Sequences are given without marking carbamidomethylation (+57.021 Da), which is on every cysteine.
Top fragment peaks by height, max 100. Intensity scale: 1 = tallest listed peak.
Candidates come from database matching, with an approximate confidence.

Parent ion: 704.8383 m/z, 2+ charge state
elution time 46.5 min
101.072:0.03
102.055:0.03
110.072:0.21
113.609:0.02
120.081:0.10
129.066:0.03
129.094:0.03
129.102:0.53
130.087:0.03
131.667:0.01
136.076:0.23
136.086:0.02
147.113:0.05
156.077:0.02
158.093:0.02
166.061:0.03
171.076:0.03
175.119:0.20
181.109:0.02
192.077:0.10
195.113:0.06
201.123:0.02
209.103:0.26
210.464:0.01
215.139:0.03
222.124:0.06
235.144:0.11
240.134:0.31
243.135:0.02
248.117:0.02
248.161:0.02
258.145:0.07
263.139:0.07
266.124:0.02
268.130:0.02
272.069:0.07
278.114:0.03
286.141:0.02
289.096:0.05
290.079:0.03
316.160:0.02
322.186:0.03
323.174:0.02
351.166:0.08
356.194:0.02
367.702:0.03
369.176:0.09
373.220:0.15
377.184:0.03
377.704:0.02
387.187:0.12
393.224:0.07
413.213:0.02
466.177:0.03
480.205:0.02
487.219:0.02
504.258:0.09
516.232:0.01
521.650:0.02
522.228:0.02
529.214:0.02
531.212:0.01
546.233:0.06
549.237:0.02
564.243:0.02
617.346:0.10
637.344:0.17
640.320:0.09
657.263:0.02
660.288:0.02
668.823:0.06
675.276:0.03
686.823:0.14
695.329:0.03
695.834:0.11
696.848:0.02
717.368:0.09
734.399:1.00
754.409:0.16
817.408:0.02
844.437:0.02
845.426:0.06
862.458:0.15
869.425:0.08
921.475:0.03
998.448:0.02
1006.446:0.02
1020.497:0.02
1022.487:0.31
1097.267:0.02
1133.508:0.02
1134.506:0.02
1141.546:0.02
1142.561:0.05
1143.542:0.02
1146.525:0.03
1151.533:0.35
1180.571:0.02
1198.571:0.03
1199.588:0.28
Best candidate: EKECQPPFAFR, 0.99
Molecular formula: C63H93N17O18S; Matched intensity: 49%; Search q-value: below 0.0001; From protein: Integrin beta-2 (ITGB2, P05107); Position in protein: 195-205; Organism: Homo sapiens; Residues whose order the peaks leave open: P7-F8
Fragment ions:
- 101.072: Imm-Q
- 102.055: a1
- 120.081: Imm-F
- 158.093: y1-NH3
- 175.119: y1
- 195.113: internal-PP
- 240.134: b2-H2O
- 258.145: b2
- 272.069: internal-EC-H2O
- 289.096: internal-CQ
- 290.079: internal-EC
- 322.186: y2
- 323.174: internal-QPP
- 367.702: y6(2+)
- 369.176: b3-H2O
- 387.187: b3
- 393.224: y3
- 546.233: internal-KECQ
- 637.344: y5
- 640.320: y10(2+)
- 657.263: b5-H2O
- 675.276: b5
- 695.834: prec-H2O(2+)
- 717.368: y6-NH3
- 734.399: y6
- 845.426: y7-NH3
- 862.458: y7
- 998.448: b8-H2O
- 1022.487: y8
- 1134.506: y9-NH3
- 1151.533: y9

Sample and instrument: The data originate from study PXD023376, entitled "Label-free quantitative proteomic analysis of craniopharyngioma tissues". Derived from Homo sapiens. Label-free proteomic comparison of the two craniopharyngioma subtypes, adamantinomatous (ACP) and papillary (PCP), using frozen tumor tissue. Six ACP and six PCP tumors were each analysed by single-run LC-MS/MS to find subtype-associated protein changes. Sample details: material: tumor tissue; clinical group: papillary craniopharyngioma. Peptides were produced with trypsin as the protease. How were the spectra acquired? On Q Exactive Plus, using HCD.